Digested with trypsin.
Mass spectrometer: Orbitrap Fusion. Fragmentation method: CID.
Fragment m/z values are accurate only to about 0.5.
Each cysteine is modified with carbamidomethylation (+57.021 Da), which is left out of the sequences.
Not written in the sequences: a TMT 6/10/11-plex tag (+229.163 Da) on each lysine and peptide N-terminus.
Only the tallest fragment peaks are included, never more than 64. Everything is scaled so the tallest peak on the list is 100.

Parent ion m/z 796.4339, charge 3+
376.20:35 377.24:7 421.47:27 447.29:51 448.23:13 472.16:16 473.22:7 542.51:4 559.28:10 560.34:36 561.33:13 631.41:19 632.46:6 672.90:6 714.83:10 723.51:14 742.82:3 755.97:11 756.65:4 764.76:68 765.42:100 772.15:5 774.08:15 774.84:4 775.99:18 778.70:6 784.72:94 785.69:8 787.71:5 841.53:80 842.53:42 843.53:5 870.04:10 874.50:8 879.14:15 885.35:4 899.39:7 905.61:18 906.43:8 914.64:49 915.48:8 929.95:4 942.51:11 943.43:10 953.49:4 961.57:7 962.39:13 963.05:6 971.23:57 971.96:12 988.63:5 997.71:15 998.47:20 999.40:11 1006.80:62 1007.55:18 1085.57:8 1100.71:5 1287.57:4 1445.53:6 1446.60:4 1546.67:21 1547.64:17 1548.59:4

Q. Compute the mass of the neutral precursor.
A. By the relation M = (m/z − 1.00728) × 3, M is 2386.280 Da.

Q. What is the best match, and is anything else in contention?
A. NGASPNEVSSDGTTPLAIAK (99%)

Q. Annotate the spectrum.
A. y1 = 376.20; y2 = 447.29; y3 = 560.34; y4 = 631.41; y6 = 841.53; y6++ = 421.47; y7 = 942.51; y9 = 1100.71; b3 = 472.16; b4 = 559.28; b7 = 899.39; b8 = 998.47; b9 = 1085.57; b11 = 1287.57; b12++ = 672.90; b13 = 1445.53; b13++ = 723.51; b14 = 1546.67; b14++ = 774.08; b16++ = 879.14; b17++ = 914.64; b18++ = 971.23; b19++ = 1006.80; b14-H2O++ = 764.76; b16-H2O++ = 870.04; b17-H2O++ = 905.61; b19-H2O++ = 997.71; b13-H2O++ or b13-NH3++ = 714.83; b18-H2O++ or b18-NH3++ = 962.39; y1 isotope = 377.24; y2 isotope = 448.23; b3 isotope = 473.22; y3 isotope = 561.33; y4 isotope = 632.46; y6 isotope = 842.53; b8 isotope = 999.40; b13 isotope = 1446.60; b14 isotope = 1547.64

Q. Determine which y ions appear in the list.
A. y1, y2, y3, y4, y6, y7 and y9.